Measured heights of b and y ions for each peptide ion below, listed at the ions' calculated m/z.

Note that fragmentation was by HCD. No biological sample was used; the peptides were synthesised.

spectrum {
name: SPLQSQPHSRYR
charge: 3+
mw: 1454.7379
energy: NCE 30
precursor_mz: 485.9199
        ProductMz RelativeIntensity        Annotation
=====================================================
          175.119              0.04                y1
          185.092              0.16                b2
          298.176              0.04                b3
          408.217              0.12              y6++
          426.235              0.02                b4
          472.246              0.05              y7++
          515.763              0.54              y8++
          579.792              0.98              y9++
          581.315              0.01                y4
          636.334              1.00             y10++
          641.325              0.03                b6
          684.860              0.08             y11++
          815.427              0.02                y6
}

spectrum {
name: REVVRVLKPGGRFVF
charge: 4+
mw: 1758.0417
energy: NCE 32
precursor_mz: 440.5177
        ProductMz RelativeIntensity        Annotation
=====================================================
          166.086              0.32                y1
          265.155              0.02                y2
          286.151              0.05                b2
          320.698              0.22              b5++
          359.901              0.12             b9+++
          370.232              0.13              b6++
          378.908              0.02            b10+++
          385.219              0.08                b3
          390.214              0.43              y7++
          426.774              0.31              b7++
          449.949              0.27            b12+++
          454.261              0.01              y8++
          484.288              0.12                b4
          490.822              1.00              b8++
          498.972              0.19            b13+++
          531.995              0.18            b14+++
          625.346              0.08                y5
          682.367              0.40                y6
          779.420              0.23                y7
}

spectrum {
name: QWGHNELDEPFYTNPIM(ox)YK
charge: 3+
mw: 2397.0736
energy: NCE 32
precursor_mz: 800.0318
        ProductMz RelativeIntensity        Annotation
=====================================================
          147.113              0.16                y1
          310.176              0.17                y2
          315.145              0.03                b2
          334.178              0.11              y5++
          376.659              0.05              b6++
          433.201              0.04              b7++
          457.212              0.38                y3
          490.715              0.09              b8++
          555.236              0.10              b9++
          570.296              0.09                y4
          603.762              0.17             b10++
          623.268              0.12                b5
          645.315              0.23             y10++
          667.348              1.00                y5
          677.297              0.04             b11++
          752.311              0.08                b6
          781.391              0.34                y6
          865.395              0.14                b7
          882.439              0.45                y7
          980.422              0.14                b8
         1045.502              0.49                y8
         1109.465              0.38                b9
         1192.571              0.16                y9
         1289.623              0.18               y10
}

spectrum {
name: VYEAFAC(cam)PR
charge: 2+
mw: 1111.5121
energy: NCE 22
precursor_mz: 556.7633
        ProductMz RelativeIntensity        Annotation
=====================================================
          263.139              0.59                b2
          272.172              0.11                y2
          325.658              0.02              y5++
          392.182              0.28                b3
          425.697              0.06              y7++
          432.202              0.21                y3
          463.219              0.20                b4
          503.239              0.38                y4
          507.229              0.13              y8++
          610.287              0.08                b5
          650.308              0.55                y5
          681.324              0.05                b6
          721.345              0.57                y6
          841.355              0.01                b7
          850.388              1.00                y7
         1013.451              0.10                y8
}

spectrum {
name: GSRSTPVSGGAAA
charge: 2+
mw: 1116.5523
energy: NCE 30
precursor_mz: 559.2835
        ProductMz RelativeIntensity        Annotation
=====================================================
          161.092              0.55                y2
          232.129              0.07                y3
          346.172              0.05                y5
          386.701              0.05              b8++
          415.212              0.10              b9++
          443.723              1.00             b10++
          479.241              0.79             b11++
          489.242              0.20                b5
          514.760              0.30             b12++
          629.325              0.09                y8
          685.363              0.46                b7
          772.395              0.26                b8
          829.416              0.11                b9
          886.438              0.47               b10
          957.475              0.85               b11
}

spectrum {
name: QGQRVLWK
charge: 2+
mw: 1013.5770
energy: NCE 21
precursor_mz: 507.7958
        ProductMz RelativeIntensity        Annotation
=====================================================
          147.113              0.61                y1
          333.192              0.75                y2
          341.703              0.05              b6++
          434.743              0.43              b7++
          443.767              0.05              y7++
          446.276              0.14                y3
          470.247              0.04                b4
          545.345              0.05                y4
          569.315              0.10                b5
          682.399              1.00                b6
          829.504              0.04                y6
          868.479              0.92                b7
}

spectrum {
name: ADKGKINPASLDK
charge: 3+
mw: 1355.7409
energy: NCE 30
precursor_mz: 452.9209
        ProductMz RelativeIntensity        Annotation
=====================================================
          147.113              0.46                y1
          187.071              0.22                b2
          262.140              0.35                y2
          307.187              0.07              b6++
          315.166              0.07                b3
          315.676              0.76              y6++
          364.208              0.09              b7++
          372.698              0.03              y7++
          375.224              0.12                y3
          412.735              0.12              b8++
          429.240              0.53              y8++
          448.253              0.15              b9++
          462.256              0.68                y4
          491.769              0.12             b10++
          493.287              0.07              y9++
          521.798              0.50             y10++
          533.293              0.32                y5
          548.311              0.05             b11++
          585.846              0.59             y11++
          605.825              0.11             b12++
          613.367              0.34                b6
          630.346              1.00                y6
          643.359              0.20             y12++
          727.410              0.16                b7
          744.389              0.16                y7
          857.473              0.14                y8
         1042.589              0.05               y10
}

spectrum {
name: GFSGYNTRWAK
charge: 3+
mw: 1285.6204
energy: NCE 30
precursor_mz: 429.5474
        ProductMz RelativeIntensity        Annotation
=====================================================
          147.113              0.35                y1
          205.097              0.22                b2
          218.150              0.09                y2
          292.129              0.03                b3
          388.214              0.08              y6++
          404.229              0.06                y3
          469.746              0.22              y7++
          498.257              0.39              y8++
          541.773              1.00              y9++
          560.330              0.07                y4
          615.307              0.02             y10++
          661.378              0.15                y5
          775.421              0.36                y6
          938.484              0.06                y7
          995.506              0.02                y8
}